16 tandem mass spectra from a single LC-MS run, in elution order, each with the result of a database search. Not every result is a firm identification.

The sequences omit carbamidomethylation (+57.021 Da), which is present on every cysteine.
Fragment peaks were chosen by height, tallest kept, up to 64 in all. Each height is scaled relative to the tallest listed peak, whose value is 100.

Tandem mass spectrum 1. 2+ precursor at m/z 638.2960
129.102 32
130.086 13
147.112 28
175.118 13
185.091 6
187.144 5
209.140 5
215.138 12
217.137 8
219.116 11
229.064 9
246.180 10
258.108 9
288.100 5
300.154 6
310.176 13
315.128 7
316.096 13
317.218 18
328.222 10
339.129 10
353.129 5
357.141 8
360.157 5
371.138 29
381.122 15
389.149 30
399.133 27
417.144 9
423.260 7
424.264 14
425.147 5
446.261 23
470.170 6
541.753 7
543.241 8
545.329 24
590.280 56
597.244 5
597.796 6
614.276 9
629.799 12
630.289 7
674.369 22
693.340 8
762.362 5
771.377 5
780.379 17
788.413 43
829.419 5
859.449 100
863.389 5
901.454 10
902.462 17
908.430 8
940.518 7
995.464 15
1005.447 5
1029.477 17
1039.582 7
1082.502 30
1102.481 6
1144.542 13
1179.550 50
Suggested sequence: MD(-18.01)STANEVEAVK - 0.85; or none of these - 0.15
Modifications: dehydration on D2
Observed mass: 1274.577 Da
What each peak is: y1-H2O+ 129.102, y1-NH3+ 130.086, y1+ 147.112, b2+ 229.064, y2+ 246.180, a3+ 288.100, VEA internal 300.154, ANE internal 315.128, b3+ 316.096, y3+ 317.218, D(-18.01)STA internal 357.141, a4+ 389.149, b4-H2O+ 399.133, b4+ 417.144, y4+ 446.261, b5-H2O+ 470.170, y5+ 545.329, y6+ 674.369, y7+ 788.413, y8+ 859.449, y11+ 1144.542

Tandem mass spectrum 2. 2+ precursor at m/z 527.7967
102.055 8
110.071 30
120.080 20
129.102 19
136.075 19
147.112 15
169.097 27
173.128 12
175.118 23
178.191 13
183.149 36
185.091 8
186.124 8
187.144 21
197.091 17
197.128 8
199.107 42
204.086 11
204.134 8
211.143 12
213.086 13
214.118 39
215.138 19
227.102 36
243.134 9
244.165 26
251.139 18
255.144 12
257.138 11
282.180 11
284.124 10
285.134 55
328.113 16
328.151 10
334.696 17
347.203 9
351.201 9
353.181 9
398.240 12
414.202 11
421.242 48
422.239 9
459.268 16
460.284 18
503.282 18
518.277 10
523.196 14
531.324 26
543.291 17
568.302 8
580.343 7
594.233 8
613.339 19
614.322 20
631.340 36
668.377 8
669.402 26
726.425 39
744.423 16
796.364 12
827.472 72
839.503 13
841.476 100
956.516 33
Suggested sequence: VNPIQGLAS(+27.99)K - 0.85; or none of these - 0.15
Modifications: formylation on S9
Observed mass: 1053.579 Da
What each peak is: y1-H2O+ 129.102, y1+ 147.112, a2+ 186.124, b2-NH3+ 197.091, b2+ 214.118, y8++ 421.242, y5+ 503.282, PIQGLA internal 580.343, y6+ 631.340, y7+ 744.423, y8+ 841.476

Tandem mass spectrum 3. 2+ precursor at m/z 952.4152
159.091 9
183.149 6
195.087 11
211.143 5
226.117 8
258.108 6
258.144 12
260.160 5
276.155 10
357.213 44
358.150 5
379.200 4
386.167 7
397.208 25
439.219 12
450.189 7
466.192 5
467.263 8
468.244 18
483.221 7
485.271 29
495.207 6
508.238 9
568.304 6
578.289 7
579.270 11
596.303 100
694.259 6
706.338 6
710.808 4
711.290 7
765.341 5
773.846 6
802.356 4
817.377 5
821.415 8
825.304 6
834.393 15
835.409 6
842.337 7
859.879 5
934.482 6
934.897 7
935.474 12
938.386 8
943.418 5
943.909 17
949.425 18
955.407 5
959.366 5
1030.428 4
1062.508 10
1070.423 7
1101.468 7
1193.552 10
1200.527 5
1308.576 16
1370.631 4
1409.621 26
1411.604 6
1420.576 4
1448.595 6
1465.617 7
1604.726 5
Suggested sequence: WNGHTDMIDQD(-18.01)GLYEK - 0.85; or none of these - 0.15
Modifications: dehydration on D11
Observed mass: 1902.816 Da
What each peak is: immonium W 159.091, y2-H2O+ 258.144, y2+ 276.155, b3+ 358.150, y3+ 439.219, b4+ 495.207, b6-NH3+ 694.259, y6+ 706.338, b6+ 711.290, y13-NH3++ 765.341, y13++ 773.846, y14++ 802.356, y7-NH3+ 817.377, b7-NH3+ 825.304, y7+ 834.393, b8-NH3+ 938.386, precursor-H2O++ 943.418, precursor-NH3++ 943.909, y8+ 949.425, b8+ 955.407, y9+ 1062.508, b9+ 1070.423, y10+ 1193.552, y11+ 1308.576, y12+ 1409.621, b13-NH3+ 1448.595, b13+ 1465.617

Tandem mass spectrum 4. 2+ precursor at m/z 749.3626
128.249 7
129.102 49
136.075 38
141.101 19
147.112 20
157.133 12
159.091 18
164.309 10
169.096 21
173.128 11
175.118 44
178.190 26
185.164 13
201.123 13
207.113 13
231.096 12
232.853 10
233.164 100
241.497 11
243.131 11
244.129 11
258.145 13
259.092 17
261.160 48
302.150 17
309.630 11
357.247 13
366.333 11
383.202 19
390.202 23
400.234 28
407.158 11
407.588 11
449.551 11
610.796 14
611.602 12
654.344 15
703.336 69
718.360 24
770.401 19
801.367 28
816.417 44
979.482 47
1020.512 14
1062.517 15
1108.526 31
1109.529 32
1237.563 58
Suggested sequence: FLEEYLSS(+27.99)TPQR - 0.35; or FLEEYLS(+27.99)STPQR - 0.35; or FLEEYLSST(+27.99)PQR - 0.15
Observed mass: 1496.711 Da
What each peak is (first sequence): immonium Y 136.075, LS-CO internal 173.128, y1+ 175.118, LS internal 201.123, EE-CO internal 231.096, a2+ 233.164, EE internal 259.092, b2+ 261.160, y3-NH3+ 383.202, b3+ 390.202, y3+ 400.234, y6+ 703.336, y7+ 816.417, y8+ 979.482, y9+ 1108.526, y9+ 13C 1109.529, y10+ 1237.563

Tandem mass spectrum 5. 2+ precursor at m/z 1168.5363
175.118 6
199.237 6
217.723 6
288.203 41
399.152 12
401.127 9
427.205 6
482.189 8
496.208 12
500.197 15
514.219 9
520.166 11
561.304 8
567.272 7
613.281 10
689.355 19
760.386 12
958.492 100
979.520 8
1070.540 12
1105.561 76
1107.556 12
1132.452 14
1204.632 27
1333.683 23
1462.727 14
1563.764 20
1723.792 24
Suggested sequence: VDSD(-18.01)TLCTEEVFPTAGAGTDLR - 0.35; or VD(-18.01)SDTLCTEEVFPTAGAGTDLR - 0.35; or VDSDT(-18.01)LCTEEVFPTAGAGTDLR - 0.10; or VDS(-18.01)DTLCTEEVFPTAGAGTDLR - 0.10
Observed mass: 2335.058 Da
What each peak is (first sequence): y1+ 175.118, y2+ 288.203, b4+ 399.152, DSD(-18.01)T internal 401.127, b5-H2O+ 482.189, b5+ 500.197, CTEE internal 520.166, y5+ 561.304, b6+ 613.281, y7+ 689.355, y8+ 760.386, y10+ 958.492, y11+ 1105.561, b10+ 1132.452, y12+ 1204.632, y13+ 1333.683, y14+ 1462.727, y15+ 1563.764, y16+ 1723.792

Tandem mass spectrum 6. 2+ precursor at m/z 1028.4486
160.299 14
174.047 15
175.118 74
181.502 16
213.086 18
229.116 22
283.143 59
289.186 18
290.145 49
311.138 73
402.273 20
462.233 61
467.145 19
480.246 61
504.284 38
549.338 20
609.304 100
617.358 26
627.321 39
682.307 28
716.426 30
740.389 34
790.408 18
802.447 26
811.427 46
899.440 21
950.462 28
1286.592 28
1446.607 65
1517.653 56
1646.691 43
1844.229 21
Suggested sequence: FYVEACD(-18.01)DGADDVLTIDR - 0.25; or FYVEACDD(-18.01)GADDVLTIDR - 0.25; or FYVEACDDGAD(-18.01)DVLTIDR - 0.20; or FYVEACDDGADD(-18.01)VLTIDR - 0.20
Observed mass: 2054.883 Da
What each peak is (first sequence): y1+ 175.118, VE internal 229.116, a2+ 283.143, y2+ 290.145, b2+ 311.138, y5+ 617.358, y6+ 716.426, y12+ 1286.592, y13+ 1446.607, y14+ 1517.653, y15+ 1646.691

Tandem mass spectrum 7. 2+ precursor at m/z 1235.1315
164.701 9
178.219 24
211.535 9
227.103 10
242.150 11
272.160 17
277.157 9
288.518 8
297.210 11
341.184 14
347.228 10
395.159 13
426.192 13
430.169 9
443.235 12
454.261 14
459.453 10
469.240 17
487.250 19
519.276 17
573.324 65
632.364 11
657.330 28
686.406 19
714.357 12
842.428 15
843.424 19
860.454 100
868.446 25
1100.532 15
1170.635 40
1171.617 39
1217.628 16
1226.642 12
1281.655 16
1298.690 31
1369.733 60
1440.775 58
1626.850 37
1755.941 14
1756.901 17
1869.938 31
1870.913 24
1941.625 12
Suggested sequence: SALQSINEWAAQTTD(-18.01)GKLPEVTK - 0.50; or SALQSINEWAAQT(-18.01)TDGKLPEVTK - 0.20; or SALQSINEWAAQTT(-18.01)DGKLPEVTK - 0.20; or none of these - 0.10
Observed mass: 2468.248 Da
What each peak is (first sequence): PE internal 227.103, LQ internal 242.150, b3+ 272.160, y3+ 347.228, NEW internal 430.169, b5-H2O+ 469.240, b5+ 487.250, y5+ 573.324, y6+ 686.406, b8+ 843.424, b10+ 1100.532, y11+ 1170.635, y12-NH3+ 1281.655, y12+ 1298.690, y13+ 1369.733, y14+ 1440.775, y15+ 1626.850, y17+ 1869.938

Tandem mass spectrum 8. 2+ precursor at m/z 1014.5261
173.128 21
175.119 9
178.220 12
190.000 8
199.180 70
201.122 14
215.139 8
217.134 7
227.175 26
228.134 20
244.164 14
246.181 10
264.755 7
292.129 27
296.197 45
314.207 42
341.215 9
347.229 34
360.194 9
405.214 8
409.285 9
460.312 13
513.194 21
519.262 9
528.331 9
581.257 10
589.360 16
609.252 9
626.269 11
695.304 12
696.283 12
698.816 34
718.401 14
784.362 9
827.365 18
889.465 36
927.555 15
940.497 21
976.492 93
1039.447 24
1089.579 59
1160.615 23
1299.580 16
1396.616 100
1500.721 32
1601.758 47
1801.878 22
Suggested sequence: LISLTD(-18.01)ENALSGNEELTVK - 0.80; or LISLTDE(-18.01)NALSGNEELTVK - 0.05; or none of these - 0.15
Observed mass: 2027.038 Da
What each peak is (first sequence): IS-CO internal 173.128, a2+ 199.180, IS internal 201.122, LT internal 215.139, b2+ 227.175, y2+ 246.181, b3-H2O+ 296.197, b3+ 314.207, y3+ 347.229, b4-H2O+ 409.285, y4+ 460.312, y5+ 589.360, y6+ 718.401, y8+ 889.465, y9+ 976.492, y10+ 1089.579, y11+ 1160.615, y14+ 1500.721, y15+ 1601.758, y17+ 1801.878

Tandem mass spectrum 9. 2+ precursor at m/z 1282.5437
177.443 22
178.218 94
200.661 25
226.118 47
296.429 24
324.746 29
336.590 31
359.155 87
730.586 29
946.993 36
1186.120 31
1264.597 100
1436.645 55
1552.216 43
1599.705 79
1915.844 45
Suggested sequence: GDEGAGYTDVYGDYRPLFDNPQD - 0.60; or none of these - 0.40
Observed mass: 2563.073 Da
What each peak is: PQ internal 226.118, y3+ 359.155, y10+ 1264.597, y12+ 1436.645, y13+ 1599.705

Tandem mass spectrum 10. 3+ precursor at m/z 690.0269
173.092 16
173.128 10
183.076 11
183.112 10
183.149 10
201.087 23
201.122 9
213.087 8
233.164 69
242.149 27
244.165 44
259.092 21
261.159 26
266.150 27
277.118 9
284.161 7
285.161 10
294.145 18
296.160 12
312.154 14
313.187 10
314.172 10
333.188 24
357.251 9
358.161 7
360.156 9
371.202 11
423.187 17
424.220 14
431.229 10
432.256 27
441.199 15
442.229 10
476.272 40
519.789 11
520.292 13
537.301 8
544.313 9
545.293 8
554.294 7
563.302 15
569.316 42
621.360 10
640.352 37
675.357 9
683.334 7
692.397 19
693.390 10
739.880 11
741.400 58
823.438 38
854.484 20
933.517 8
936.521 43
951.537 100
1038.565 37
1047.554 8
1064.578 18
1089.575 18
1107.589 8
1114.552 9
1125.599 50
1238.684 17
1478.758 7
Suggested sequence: LFETVEE(-18.01)LSSPLTAHVTGR - 0.45; or LFET(-18.01)VEELSSPLTAHVTGR - 0.25; or LFETVE(-18.01)ELSSPLTAHVTGR - 0.15; or LFE(-18.01)TVEELSSPLTAHVTGR - 0.05
Observed mass: 2067.059 Da
What each peak is (first sequence): TA internal 173.092, TV-CO internal 173.128, TV-H2O internal 183.112, TV internal 201.122, a2+ 233.164, b2+ 261.159, FE internal 277.118, y5++ 285.161, E(-18.01)LS-H2O internal 294.145, E(-18.01)LS internal 312.154, y3+ 333.188, y7++ 371.202, y4+ 432.256, TVEE(-18.01) internal 441.199, y9++ 476.272, y10++ 519.789, y10++ 13C 520.292, y11-H2O++ 554.294, y11++ 563.302, y5+ 569.316, y6+ 640.352, y13++ 675.357, y14++ 739.880, y7+ 741.400, y8+ 854.484, y9-H2O+ 933.517, y9+ 951.537, y10+ 1038.565, y11-H2O+ 1107.589, y11+ 1125.599, y12+ 1238.684, y14+ 1478.758

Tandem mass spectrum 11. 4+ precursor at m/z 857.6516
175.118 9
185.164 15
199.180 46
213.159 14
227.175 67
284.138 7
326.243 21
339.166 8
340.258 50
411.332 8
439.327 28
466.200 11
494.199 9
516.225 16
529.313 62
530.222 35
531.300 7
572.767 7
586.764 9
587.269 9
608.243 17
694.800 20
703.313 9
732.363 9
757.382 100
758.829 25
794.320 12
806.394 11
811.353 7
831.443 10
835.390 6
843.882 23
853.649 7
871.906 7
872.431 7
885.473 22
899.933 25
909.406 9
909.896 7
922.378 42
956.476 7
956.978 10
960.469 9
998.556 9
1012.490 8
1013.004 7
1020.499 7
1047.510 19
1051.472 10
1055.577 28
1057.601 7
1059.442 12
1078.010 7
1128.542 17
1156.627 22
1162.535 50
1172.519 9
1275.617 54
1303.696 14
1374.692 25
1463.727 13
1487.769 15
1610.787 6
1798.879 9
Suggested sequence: (-18.01)-EGSTHNWQHITDQIGMFCFTGLKPEQVER - 0.70; or none of these - 0.30
Observed mass: 3426.577 Da
What each peak is: y1+ 175.118, a5+ 466.200, b5+ 494.199, b9++ 530.222, b10++ 586.764, b10++ 13C 587.269, b6+ 608.243, b12++ 694.800, y12++ 732.363, y6+ 757.382, b13++ 758.829, b7+ 794.320, b15++ 843.882, y7+ 885.473, y15++ 899.933, b16++ 909.406, b8+ 922.378, y16++ 956.476, y16++ 13C 956.978, y8+ 998.556, y17++ 1020.499, y9+ 1055.577, b9+ 1059.442, y18++ 1078.010, y19++ 1128.542, y10+ 1156.627, b10+ 1172.519, y11+ 1303.696, y12+ 1463.727, y13+ 1610.787

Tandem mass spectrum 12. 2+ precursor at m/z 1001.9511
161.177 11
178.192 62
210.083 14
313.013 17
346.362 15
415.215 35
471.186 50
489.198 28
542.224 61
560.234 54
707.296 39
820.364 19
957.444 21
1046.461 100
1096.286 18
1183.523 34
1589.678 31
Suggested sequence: (-18.01)-EEFTAFLHPEEFEHMK - 0.40; or none of these - 0.60
Observed mass: 2001.888 Da
What each peak is: y3+ 415.215, b4-H2O+ 471.186, b4+ 489.198, b5-H2O+ 542.224, b5+ 560.234, b6+ 707.296, y6+ 820.364, b8+ 957.444, y8+ 1046.461, b10+ 1183.523

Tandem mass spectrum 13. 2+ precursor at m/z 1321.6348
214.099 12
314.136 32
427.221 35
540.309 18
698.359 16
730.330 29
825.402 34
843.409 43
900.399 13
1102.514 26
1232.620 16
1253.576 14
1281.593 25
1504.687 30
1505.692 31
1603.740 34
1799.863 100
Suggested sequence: LTSDPTDIPVVCLESDN(-17.03)GNIMIQK - 0.15; or LTSDPTDIPVVCLESDNGN(-17.03)IMIQK - 0.15; or LTSDPTDIPVVCLESDNGNIMIQ(-17.03)K - 0.05; or none of these - 0.65
Observed mass: 2641.255 Da
What each peak is (first sequence): DPT internal 314.136, PTDI internal 427.221, b7+ 730.330, b8-H2O+ 825.402, b8+ 843.409, y10+ 1102.514, y13+ 1504.687, y13+ 13C 1505.692, y14+ 1603.740, y16+ 1799.863

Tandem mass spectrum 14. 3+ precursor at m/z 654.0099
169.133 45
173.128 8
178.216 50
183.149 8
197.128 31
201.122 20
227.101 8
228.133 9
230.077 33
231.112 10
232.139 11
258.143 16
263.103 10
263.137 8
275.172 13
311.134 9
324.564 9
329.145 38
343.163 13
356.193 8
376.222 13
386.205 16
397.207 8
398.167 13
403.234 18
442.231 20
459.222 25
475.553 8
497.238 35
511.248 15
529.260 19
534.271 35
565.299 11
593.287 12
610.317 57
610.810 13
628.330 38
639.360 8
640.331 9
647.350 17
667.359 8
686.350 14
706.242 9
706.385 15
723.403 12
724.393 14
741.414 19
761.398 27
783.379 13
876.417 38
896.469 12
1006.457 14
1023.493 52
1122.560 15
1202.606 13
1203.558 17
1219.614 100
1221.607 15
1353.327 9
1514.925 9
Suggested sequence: ISVNN(+0.98)VLPVFDNLMQQK - 0.50; or ISVN(+0.98)NVLPVFDNLMQQK - 0.45
Observed mass: 1959.008 Da
What each peak is (first sequence): PV-CO internal 169.133, a2+ 173.128, PV internal 197.128, b2+ 201.122, NL internal 228.133, NN(+0.98) internal 230.077, y2-NH3+ 258.143, FD internal 263.103, y2+ 275.172, VNN(+0.98) internal 329.145, DNL internal 343.163, y3-NH3+ 386.205, b4-NH3+ 397.207, y3+ 403.234, NN(+0.98)VL internal 442.231, PVFD internal 459.222, b5-H2O+ 511.248, b5+ 529.260, y4+ 534.271, y10++ 610.317, b6+ 628.330, y5+ 647.350, PVFDNL internal 686.350, b7-H2O+ 723.403, b7-NH3+ 724.393, b7+ 741.414, y6+ 761.398, y7+ 876.417, y8-NH3+ 1006.457, y8+ 1023.493, y9+ 1122.560, y10+ 1219.614

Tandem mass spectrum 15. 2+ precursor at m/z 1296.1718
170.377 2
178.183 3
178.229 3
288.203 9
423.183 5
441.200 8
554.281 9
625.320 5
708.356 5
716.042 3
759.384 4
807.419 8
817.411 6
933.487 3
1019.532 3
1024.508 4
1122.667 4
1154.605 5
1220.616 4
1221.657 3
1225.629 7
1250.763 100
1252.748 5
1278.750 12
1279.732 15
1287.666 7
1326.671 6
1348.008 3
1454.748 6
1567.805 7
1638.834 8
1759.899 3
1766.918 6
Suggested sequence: (-18.01)-EETVLATVQALQTASHLSQQADLR - 0.70; or none of these - 0.30
Observed mass: 2590.329 Da
What each peak is: y2+ 288.203, b4-H2O+ 423.183, b4+ 441.200, b5+ 554.281, b6+ 625.320, b7-H2O+ 708.356, b8-H2O+ 807.419, y7+ 817.411, y17++ 933.487, y19++ 1019.532, y10+ 1154.605, y11+ 1225.629, precursor-NH3++ 1287.666, y12+ 1326.671, y13+ 1454.748, y14+ 1567.805, y15+ 1638.834, y16+ 1766.918

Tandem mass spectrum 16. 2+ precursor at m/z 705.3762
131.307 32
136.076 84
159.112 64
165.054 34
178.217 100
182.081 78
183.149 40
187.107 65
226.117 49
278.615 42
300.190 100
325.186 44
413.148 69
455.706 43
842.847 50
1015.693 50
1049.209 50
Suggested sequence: SVILPQVFLCAY - 0.65; or none of these - 0.35
Observed mass: 1408.738 Da
What each peak is: immonium Y 136.076, a2+ 159.112, y1+ 182.081, b2+ 187.107, PQ internal 226.117, b3+ 300.190, PQV internal 325.186, y3+ 413.148

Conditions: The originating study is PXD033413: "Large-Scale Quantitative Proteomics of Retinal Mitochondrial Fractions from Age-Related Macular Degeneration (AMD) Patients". Source species: Homo sapiens. Recorded for this sample: material: retinal pigment epithelium, organelle-enriched fraction; clinical group: early AMD (Minnesota Grading System stage 2). Digestion protease: trypsin. Analysis was carried out on Orbitrap Fusion Lumos.